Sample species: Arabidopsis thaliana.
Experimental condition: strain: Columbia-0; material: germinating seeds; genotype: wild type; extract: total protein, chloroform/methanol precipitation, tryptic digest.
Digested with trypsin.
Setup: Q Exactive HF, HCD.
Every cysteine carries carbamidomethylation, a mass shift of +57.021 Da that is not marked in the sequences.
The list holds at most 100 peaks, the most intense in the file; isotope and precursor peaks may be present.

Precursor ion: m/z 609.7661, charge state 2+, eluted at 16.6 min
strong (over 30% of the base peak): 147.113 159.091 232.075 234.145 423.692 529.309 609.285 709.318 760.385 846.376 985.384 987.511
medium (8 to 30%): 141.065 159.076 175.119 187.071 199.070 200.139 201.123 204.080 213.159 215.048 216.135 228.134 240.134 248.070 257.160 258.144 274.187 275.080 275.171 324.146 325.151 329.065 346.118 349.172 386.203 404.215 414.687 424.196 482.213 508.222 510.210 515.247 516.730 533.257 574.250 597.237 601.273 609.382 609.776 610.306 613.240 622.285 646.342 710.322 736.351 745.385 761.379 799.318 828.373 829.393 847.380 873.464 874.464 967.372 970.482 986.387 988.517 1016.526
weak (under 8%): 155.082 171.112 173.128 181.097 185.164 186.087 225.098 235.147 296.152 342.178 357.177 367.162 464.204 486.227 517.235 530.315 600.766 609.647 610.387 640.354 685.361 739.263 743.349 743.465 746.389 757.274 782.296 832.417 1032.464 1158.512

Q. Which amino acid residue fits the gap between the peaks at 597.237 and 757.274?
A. The separation is 160.037, consistent with cysteine (C) with carbamidomethylation at residue mass 160.031.

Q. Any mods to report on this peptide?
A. No reportable modification.

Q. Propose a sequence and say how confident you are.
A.
#1 ADWHSCLDSK: confident

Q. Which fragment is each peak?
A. 234.145 [y2], 709.318 [y6], 159.091 [Imm-W], 147.113 [y1], 846.376 [y7], 423.692 [y7^2], 985.384 [b8], 324.146 [int. WH], 516.730 [y8^2], 482.213 [a4], 510.210 [b4], 710.322 [y6 iso1], 216.135 [y2-H2O], 508.222 [y8-NH3^2], 622.285 [y5], 349.172 [y3], 597.237 [b5], 159.076 [a2], 986.387 [b8 iso1], 414.687 [y7-H2O^2], 187.071 [b2], 828.373 [y7-H2O], 847.380 [y7 iso1], 967.372 [b8-H2O], 574.250 [y9^2], 325.151 [int. WH iso1], 424.196 [y7^2 iso1], 248.070 [int. SC], 600.766 [precursor-H2O^2], 757.274 [b6], 235.147 [y2 iso1], 225.098 [int. HS], 296.152 [int. WH-CO], 1032.464 [y8], 739.263 [b6-H2O], 517.235 [y8^2 iso1]
Another precursor seems to contribute: ACNLNLEEQK/2 at m/z 609.79, with 232.075 [b2], 275.171 [y2], 346.118 [b3], 404.215 [y3], 533.257 [y4], 646.342 [y5], 760.385 [y6], 873.464 [y7], 987.511 [y8]